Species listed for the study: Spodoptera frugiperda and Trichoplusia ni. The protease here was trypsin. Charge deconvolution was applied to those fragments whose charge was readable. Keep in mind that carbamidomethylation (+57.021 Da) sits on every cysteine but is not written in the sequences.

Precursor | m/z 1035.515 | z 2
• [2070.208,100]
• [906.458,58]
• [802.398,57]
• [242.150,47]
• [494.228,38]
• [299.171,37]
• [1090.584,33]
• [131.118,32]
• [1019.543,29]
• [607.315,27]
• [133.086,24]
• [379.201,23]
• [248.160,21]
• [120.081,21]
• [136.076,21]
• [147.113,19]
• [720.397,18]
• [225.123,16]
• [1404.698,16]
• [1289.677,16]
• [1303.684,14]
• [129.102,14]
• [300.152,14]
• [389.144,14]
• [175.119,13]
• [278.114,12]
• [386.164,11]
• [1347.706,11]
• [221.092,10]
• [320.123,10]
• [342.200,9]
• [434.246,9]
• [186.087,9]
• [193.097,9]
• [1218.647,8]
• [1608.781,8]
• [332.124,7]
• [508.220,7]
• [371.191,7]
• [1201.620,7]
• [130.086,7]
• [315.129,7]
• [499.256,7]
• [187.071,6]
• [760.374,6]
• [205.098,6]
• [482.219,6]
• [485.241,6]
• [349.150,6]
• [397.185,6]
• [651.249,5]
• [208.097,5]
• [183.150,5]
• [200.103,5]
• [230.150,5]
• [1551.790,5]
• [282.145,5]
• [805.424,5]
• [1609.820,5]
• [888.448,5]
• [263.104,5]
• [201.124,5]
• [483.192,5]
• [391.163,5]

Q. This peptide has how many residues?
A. Length: 19 residues.

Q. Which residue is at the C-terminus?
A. K = lysine.

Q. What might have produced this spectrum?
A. LQGYGFDAQAIGEIIDMTK - near certain, 99%

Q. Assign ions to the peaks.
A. y1+ (147.113), y2+ (248.160), y3+ (379.201), y4+ (494.228), y5+ (607.315), y6+ (720.397), y8+ (906.458), y9+ (1019.543), y10+ (1090.584), y11+ (1218.647), y12+ (1289.677), y13+ (1404.698), y15+ (1608.781), b2+ (242.150), b3+ (299.171), y1-H2O+ (129.102), y1-NH3+ (130.086), y2-H2O+ (230.150), y8-H2O+ (888.448), y11-NH3+ (1201.620), b2-NH3+ (225.123), b3-NH3+ (282.145), internal QG (186.087), internal DA (187.071), internal GY-CO (193.097), internal AQ (200.103), internal GF (205.098), internal GY (221.092), internal FD (263.104), internal GYG (278.114), internal DAQ (315.129), internal GFD (320.123), internal IID (342.200), internal QGY (349.150), internal AIGE (371.191), internal DAQA (386.164), internal GFDA (391.163), immonium F (120.081), immonium Y (136.076)

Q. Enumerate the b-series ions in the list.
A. b2 and b3.

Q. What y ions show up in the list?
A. y1, y2, y3, y4, y5, y6, y8, y9, y10, y11, y12, y13 and y15.

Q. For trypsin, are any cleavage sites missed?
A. No missed sites.

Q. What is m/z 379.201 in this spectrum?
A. m/z 379.201, ion y3+, the last 3 residues (MTK), charge 1+.